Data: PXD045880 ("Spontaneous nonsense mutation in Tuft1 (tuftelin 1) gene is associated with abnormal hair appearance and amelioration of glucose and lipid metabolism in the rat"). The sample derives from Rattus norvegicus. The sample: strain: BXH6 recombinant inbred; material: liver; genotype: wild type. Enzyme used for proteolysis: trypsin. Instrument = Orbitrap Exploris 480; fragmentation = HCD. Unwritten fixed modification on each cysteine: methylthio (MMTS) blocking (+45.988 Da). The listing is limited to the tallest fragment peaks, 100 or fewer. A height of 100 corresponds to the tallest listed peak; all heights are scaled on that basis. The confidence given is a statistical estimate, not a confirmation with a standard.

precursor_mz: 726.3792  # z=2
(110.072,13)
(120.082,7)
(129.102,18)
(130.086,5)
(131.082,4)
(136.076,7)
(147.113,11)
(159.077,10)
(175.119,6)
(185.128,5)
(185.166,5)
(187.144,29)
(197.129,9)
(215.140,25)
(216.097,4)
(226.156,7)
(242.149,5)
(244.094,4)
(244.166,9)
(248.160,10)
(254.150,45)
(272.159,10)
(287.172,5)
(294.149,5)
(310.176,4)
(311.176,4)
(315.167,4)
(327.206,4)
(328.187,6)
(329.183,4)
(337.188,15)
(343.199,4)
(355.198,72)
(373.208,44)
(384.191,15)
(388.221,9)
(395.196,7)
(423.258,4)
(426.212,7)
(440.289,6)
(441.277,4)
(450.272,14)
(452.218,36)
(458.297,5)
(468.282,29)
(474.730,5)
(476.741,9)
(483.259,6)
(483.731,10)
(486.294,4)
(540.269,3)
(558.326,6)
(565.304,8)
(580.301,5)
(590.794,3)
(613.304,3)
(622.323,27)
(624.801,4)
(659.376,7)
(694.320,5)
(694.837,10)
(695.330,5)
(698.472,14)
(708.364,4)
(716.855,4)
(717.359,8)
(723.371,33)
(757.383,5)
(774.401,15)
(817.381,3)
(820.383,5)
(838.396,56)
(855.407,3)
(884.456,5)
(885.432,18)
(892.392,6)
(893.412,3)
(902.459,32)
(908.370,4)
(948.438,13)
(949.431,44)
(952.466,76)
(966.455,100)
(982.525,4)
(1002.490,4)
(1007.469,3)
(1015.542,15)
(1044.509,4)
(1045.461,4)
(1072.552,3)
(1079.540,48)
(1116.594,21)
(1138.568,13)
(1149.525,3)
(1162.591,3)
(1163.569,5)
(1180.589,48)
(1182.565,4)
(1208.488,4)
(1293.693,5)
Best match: GTITIQDTGIGM(ox)TK
Certainty: 0.99
PTMs: oxidation on M12
Formula: C60H106N16O23S
Calculated mass: 1450.7337 Da
Protein match: Heat shock protein 75 kDa, mitochondrial (Trap1, Q5XHZ0)
Species: Rattus norvegicus
What each peak is: 129.10 y1-H2O | 130.09 y1-NH3 | 131.08 a2 | 147.11 y1 | 159.08 b2 | 187.14 internal TI-CO | 197.13 internal TI-H2O | 215.14 internal TI | 216.10 internal QD-CO | 242.15 internal IQ | 244.09 internal QD | 244.17 a3 | 248.16 y2 | 254.15 b3-H2O | 272.16 b3 | 329.18 internal TGIG | 343.20 internal TIQ | 355.20 b4-H2O | 373.21 b4 | 388.22 y4-CH4SO | 395.20 y3 | 452.22 y4 | 458.30 a5 | 468.28 b5-H2O | 474.73 y9-H2O++ | 483.73 y9++ | 486.29 b5 | 540.27 y10++ | 558.33 y6-CH4SO | 565.30 y5 | 590.79 y11++ | 622.32 y6 | 659.38 y7-CH4SO | 723.37 y7 | 774.40 y8-CH4SO | 820.38 y8-H2O | 838.40 y8 | 902.46 y9-CH4SO | 948.44 y9-H2O | 949.43 y9-NH3 | 966.46 y9 | 982.53 b10-H2O | 1015.54 y10-CH4SO | 1079.54 y10 | 1116.59 y11-CH4SO | 1162.59 y11-H2O | 1163.57 y11-NH3 | 1180.59 y11